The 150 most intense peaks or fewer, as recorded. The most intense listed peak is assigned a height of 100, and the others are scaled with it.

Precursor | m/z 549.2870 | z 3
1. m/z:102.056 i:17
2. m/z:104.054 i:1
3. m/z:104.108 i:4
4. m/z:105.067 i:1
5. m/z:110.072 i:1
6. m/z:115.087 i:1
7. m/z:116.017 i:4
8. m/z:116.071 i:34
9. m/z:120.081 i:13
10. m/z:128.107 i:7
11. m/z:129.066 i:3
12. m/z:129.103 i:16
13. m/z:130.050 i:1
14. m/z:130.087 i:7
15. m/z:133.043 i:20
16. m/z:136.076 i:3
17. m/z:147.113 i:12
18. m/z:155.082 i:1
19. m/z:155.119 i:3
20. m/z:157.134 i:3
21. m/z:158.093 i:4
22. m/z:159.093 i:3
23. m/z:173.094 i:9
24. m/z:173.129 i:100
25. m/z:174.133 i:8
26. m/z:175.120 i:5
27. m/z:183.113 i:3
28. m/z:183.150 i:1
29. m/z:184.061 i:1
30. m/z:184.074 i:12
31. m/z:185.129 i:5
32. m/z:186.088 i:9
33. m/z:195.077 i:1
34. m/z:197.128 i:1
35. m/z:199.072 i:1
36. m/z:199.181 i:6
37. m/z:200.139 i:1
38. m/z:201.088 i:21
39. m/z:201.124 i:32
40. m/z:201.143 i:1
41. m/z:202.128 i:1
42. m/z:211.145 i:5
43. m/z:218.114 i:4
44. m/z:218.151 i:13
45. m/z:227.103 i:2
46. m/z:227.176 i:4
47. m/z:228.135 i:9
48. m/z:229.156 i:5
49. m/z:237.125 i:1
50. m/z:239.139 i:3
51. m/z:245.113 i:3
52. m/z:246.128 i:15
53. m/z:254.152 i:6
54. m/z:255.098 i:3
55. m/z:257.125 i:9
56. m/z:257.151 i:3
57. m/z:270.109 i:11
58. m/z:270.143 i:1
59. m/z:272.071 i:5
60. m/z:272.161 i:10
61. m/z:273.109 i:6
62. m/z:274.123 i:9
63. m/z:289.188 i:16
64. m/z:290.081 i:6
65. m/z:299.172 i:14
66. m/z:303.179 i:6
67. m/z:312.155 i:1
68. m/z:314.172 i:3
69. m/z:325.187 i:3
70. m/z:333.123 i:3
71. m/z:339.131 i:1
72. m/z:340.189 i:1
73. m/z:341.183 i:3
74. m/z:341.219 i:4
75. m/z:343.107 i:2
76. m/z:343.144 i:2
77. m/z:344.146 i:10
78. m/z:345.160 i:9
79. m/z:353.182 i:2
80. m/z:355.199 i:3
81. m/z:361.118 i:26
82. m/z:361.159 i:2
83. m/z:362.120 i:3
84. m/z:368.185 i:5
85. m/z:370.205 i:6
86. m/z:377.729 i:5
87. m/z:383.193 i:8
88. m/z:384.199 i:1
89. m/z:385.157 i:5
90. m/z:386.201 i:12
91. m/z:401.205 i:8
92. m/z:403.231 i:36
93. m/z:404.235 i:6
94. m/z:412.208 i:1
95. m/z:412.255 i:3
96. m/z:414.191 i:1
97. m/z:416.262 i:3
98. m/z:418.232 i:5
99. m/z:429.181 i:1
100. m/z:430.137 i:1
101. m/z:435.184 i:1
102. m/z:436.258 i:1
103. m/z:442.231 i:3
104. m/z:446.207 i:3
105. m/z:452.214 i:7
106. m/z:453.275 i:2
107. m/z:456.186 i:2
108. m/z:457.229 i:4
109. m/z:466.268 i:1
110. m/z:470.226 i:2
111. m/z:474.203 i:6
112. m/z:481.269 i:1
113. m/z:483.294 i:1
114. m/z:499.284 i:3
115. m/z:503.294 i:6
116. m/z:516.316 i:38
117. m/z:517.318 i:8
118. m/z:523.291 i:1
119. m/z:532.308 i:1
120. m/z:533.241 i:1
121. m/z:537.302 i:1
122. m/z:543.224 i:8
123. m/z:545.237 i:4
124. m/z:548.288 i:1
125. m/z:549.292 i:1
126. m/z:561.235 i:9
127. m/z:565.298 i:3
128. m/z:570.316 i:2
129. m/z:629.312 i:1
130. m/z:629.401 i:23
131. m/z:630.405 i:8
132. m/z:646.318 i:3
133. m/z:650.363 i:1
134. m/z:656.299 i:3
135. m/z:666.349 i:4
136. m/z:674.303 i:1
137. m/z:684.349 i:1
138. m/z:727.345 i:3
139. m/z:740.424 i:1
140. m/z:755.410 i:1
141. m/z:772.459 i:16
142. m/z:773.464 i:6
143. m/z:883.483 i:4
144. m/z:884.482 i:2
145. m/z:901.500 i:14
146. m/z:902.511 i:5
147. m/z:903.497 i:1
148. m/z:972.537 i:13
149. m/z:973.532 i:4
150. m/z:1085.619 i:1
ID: SIAEC[Carbamidomethyl]LAEE[Methyl]LINAAK
P(correct): 85%
Alternatives: anything else (15%)
Modifications: carbamidomethylation on C5 and methylation on E9
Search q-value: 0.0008
Peak identities: 102.06 -> E immonium, 129.10 -> y1-H2O, 130.09 -> y1-NH3, 133.04 -> C(cam) immonium, 147.11 -> y1, 157.13 -> int. IA-CO, 158.09 -> int. NA-CO, 173.09 -> int. AE-CO, 173.13 -> a2, 174.13 -> a2 isotope, 183.11 -> b2-H2O, 185.13 -> int. IA, 186.09 -> int. NA, 199.18 -> int. LI-CO, 200.14 -> y2-H2O, 201.09 -> int. AE, 201.12 -> b2, 202.13 -> b2 isotope, 218.15 -> y2, 227.18 -> int. LI, 228.14 -> int. IN, 229.16 -> int. E[Methyl]L-CO, 239.14 -> int. E[Methyl]L-H2O, 245.11 -> int. EE[Methyl]-CO, 246.13 -> int. C[Carbamidomethyl]L-CO, 254.15 -> b3-H2O, 255.10 -> int. EE[Methyl]-H2O, 257.13 -> int. NAA, 257.15 -> int. E[Methyl]L, 272.07 -> int. EC[Carbamidomethyl]-H2O, 272.16 -> b3, 273.11 -> int. EE[Methyl], 274.12 -> int. C[Carbamidomethyl]L, 289.19 -> y3, 290.08 -> int. EC[Carbamidomethyl], 299.17 -> int. INA, 314.17 -> int. IAE, 341.22 -> int. LIN, 343.11 -> int. AEC[Carbamidomethyl]-H2O, 344.15 -> int. AEE[Methyl], 345.16 -> int. C[Carbamidomethyl]LA, 361.12 -> int. AEC[Carbamidomethyl], 362.12 -> int. AEC[Carbamidomethyl] isotope, 377.73 -> y7-H2O^2, 383.19 -> b4-H2O, 384.20 -> b4-H2O isotope, 386.20 -> y4-NH3, 401.21 -> b4, 403.23 -> y4, 404.24 -> y4 isotope, 412.26 -> int. LINA, 457.23 -> int. LAEE[Methyl], 474.20 -> int. IAEC[Carbamidomethyl], 499.28 -> y5-NH3, 516.32 -> y5, 517.32 -> y5 isotope, 533.24 -> a5, 543.22 -> b5-H2O, 549.29 -> parent^3, 561.24 -> b5, 629.40 -> y6, 630.41 -> y6 isotope, 727.35 -> b7-H2O, 772.46 -> y7, 773.46 -> y7 isotope, 883.48 -> y8-H2O, 884.48 -> y8-H2O isotope, 901.50 -> y8, 902.51 -> y8 isotope, 972.54 -> y9, 973.53 -> y9 isotope, 1085.62 -> y10

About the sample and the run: The biological source of the sample is Neurospora crassa. The sample: strain: FGSC 2489; genotype: wild type; medium: Vogel's salts, pre-grown on 2% sucrose; treatment: cellobiose; dose: 0.5%; time: 2 minute. The sample was digested using trypsin. MS instrument: Q Exactive.